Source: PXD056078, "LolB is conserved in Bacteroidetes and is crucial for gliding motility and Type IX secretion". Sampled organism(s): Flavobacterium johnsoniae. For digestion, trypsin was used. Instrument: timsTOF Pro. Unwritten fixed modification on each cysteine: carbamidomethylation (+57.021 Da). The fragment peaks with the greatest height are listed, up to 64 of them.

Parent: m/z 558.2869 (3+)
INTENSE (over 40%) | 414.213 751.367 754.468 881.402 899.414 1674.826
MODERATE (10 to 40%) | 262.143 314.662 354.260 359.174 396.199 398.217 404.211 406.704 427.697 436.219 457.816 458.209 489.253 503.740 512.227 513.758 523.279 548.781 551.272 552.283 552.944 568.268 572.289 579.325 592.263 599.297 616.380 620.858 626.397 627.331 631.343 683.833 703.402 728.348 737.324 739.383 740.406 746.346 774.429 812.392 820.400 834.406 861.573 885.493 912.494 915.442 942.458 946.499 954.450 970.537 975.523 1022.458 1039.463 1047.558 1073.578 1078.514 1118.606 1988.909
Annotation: [(881.402, "b7-H2O"), (899.414, "b7"), (414.213, "b3"), (551.272, "b4"), (396.199, "b3-H2O"), (703.402, "y7"), (404.211, "y4"), (398.217, "int LHF"), (1039.463, "b9-H2O"), (683.833, "b12-H2O 2+"), (523.279, "a4"), (774.429, "y8"), (552.283, "parent-H2O 3+"), (728.348, "b13 2+"), (975.523, "y10"), (812.392, "b6")]
Peptide call: HYLHFNSASLVDAAK
Match confidence: very high, 99%
Mods: none
Elemental formula: C76H113N21O22
Precursor mass error: +1.2 ppm
Matched intensity: 29%
Bonds covered: 8 of 14
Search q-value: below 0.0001
Neutral mass: 1671.839 Da
Residues the ladder does not order: H1-L3, S9-V11, D12-A13, A14-K15